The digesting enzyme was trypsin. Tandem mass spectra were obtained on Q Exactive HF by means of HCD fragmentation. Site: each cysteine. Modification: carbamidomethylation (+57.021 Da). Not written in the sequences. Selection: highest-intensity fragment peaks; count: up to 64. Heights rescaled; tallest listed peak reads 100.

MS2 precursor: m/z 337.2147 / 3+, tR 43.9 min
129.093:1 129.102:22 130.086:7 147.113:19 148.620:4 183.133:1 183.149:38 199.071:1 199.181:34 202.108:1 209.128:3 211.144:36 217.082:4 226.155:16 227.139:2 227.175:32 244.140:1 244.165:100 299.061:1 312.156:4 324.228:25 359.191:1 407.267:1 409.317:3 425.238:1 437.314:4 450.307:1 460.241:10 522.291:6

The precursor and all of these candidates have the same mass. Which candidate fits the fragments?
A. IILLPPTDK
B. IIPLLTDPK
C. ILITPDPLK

The answer is B.

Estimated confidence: near certain
Annotation:
244.165	y2
183.149	internal-IP-CO
211.144	internal-IP
199.181	a2
227.175	b2
324.228	b3
129.102	y1-H2O
147.113	y1
226.155	y2-H2O
460.241	y4
130.086	y1-NH3
437.314	b4
217.082	internal-TD
409.317	a4
227.139	y2-NH3
359.191	y3
199.071	internal-TD-H2O